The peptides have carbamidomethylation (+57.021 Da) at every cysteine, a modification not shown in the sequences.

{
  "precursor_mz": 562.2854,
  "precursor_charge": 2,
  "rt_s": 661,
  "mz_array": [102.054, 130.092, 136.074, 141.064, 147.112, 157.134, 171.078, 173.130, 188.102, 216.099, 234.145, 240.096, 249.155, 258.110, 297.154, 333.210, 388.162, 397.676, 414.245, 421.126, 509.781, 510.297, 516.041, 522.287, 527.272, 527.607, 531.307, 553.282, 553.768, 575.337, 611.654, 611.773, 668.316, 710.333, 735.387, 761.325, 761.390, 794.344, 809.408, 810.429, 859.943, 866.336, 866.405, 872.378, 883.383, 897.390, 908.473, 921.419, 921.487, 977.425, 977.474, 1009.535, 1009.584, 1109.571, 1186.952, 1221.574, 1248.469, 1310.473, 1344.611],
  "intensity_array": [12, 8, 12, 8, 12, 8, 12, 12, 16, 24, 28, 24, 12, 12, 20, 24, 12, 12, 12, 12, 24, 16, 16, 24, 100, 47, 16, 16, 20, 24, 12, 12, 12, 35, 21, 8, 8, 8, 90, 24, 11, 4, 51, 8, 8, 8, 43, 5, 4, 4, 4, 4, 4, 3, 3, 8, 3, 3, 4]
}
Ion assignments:
147.112,y1 +K
710.333,y6
809.408,y7 +V
908.473,y8 +V
1009.535,y9 +T
216.099,b2 +NT
977.474,b9
297.154,b3-H2O
188.102,a2
553.282,p-H2O++
553.768,p-NH3++
136.074,immonium Y
First choice: NTVVYDDAVK (0.98)
Modifications: none
Theoretical neutral mass: 1122.5557 Da
Share of listed intensity explained: 30%
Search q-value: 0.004

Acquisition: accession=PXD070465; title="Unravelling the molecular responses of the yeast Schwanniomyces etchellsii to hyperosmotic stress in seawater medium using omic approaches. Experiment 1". Cells lysed, protein cleaned on 1D SDS-PAGE gel, trypsin digestion; nanoLC C18, 45 min gradient, TripleTOF 6600plus in SWATH mode, spectral library from gel slices. Sample details: organism: Schwanniomyces etchellsii; strain: CECT 11406; material: yeast cells. Digestion protease: trypsin. The measurements were made on TripleTOF 6600+.